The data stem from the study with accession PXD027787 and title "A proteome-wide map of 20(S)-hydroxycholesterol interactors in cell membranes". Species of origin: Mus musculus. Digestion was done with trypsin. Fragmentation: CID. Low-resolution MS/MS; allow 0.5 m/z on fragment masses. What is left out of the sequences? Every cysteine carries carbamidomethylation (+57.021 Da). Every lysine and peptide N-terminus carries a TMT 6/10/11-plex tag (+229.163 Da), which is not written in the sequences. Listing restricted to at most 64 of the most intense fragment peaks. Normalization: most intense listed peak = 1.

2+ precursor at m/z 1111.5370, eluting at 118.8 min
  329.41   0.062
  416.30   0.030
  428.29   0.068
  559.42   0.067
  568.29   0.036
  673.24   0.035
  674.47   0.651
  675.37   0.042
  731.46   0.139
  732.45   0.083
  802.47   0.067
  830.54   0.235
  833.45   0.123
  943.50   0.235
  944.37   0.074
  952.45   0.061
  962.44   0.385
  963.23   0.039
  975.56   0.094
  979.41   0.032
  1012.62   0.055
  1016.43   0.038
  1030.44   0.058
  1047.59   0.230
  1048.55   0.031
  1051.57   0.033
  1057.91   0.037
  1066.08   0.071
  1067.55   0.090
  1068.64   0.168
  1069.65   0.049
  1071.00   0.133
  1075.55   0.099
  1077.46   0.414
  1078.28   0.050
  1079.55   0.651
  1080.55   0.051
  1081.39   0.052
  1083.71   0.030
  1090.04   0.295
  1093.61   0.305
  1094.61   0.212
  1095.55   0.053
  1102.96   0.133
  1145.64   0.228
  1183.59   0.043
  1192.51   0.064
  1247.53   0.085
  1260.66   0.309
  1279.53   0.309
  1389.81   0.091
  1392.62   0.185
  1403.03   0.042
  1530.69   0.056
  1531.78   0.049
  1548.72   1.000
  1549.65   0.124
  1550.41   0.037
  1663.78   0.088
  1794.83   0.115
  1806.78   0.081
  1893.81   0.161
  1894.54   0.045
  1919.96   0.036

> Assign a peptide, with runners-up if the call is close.
VVMDGVISDDECQELQR
Certainty: firm, 99%
Not ruled out: none found

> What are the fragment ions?
416.30 → y_3
673.24 → y_5
833.45 → y_6
962.44 → y_7
1077.46 → y_8
1192.51 → y_9
1279.53 → y_10
1392.62 → y_11
1548.72 → y_13
1663.78 → y_14
1794.83 → y_15
1893.81 → y_16
329.41 → b_1
428.29 → b_2
559.42 → b_3
674.47 → b_4
731.46 → b_5
830.54 → b_6
943.50 → b_7
1145.64 → b_9
1260.66 → b_10
1389.81 → b_11
1806.78 → b_14
1919.96 → b_15
1530.69 → y_13-H2O
1012.62 → b_8-H2O
802.47 → a_6
675.37 → b_4 isotope
732.45 → b_5 isotope
1078.28 → y_8 isotope

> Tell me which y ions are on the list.
y3, y5, y6, y7, y8, y9, y10, y11, y13, y14, y15 and y16.